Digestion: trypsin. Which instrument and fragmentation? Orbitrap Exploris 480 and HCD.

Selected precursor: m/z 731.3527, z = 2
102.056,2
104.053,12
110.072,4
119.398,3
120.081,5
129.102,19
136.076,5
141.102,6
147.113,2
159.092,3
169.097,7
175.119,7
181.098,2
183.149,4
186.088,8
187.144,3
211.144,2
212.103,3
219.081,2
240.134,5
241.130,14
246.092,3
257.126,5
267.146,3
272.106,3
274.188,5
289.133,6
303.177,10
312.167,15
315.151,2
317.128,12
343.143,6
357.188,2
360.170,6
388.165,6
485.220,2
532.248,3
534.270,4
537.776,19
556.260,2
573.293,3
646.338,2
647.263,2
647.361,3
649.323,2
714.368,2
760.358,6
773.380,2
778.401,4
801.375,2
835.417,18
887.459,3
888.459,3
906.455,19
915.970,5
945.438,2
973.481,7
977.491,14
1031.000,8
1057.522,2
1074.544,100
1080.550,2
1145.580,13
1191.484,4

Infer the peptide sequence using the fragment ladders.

The precursor's neutral mass is 1460.691 Da, given m/z 731.3527 and charge 2+.

y series | from C-terminus | start H2O + H+ (19.018):
y1 175.119: +156.101 = R
y2 274.188: +99.069 = V
y4 534.270: +260.082 = a gap, perhaps E + M
y5 647.361: +113.091 = L/I
y6 778.401: +131.040 = M
y7 835.417: +57.016 = G
y8 906.455: +71.038 = A
y9 977.491: +71.036 = A
y10 1074.544: +97.053 = P
y11 1145.580: +71.036 = A
From the last y ion to the intact peptide (MH+): 316.12 = a gap that this step does not resolve

b fragments, read from the N-terminus, starting with one proton (1.007):
b? 186.088: +185.081 = a gap, perhaps A + N, or G + Q
b? 317.128: +131.040 = M
b? 388.165: +71.037 = A
b? 485.220: +97.055 = P
b? 556.260: +71.040 = A

These singly charged ions give only part of the sequence: {185.081}MAPAAGML{260.082}VR. Each L may be isoleucine.

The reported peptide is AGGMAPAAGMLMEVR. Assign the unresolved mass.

Gap 185.081 -> AGG (185.080)
Gap 260.082 -> ME (260.083)
Peptide mass: 1460.694 Da (calculated).

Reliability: 99%
Matched peaks:
immonium E 102.056
immonium M 104.053
internal-AP-28 141.102
internal-AP 169.097
y1 175.119
b3 186.088
internal-APA 240.134
internal-GGM 246.092
y2 274.188
a4 289.133
b4 317.128
a5 360.170
b5 388.165
b6 485.220
y4 534.270
y10(2+) 537.776
b7 556.260
y11(2+) 573.293
y5 647.361
y6 778.401
y7 835.417
y8 906.455
y9 977.491
y10-17 1057.522
y10 1074.544
y11 1145.580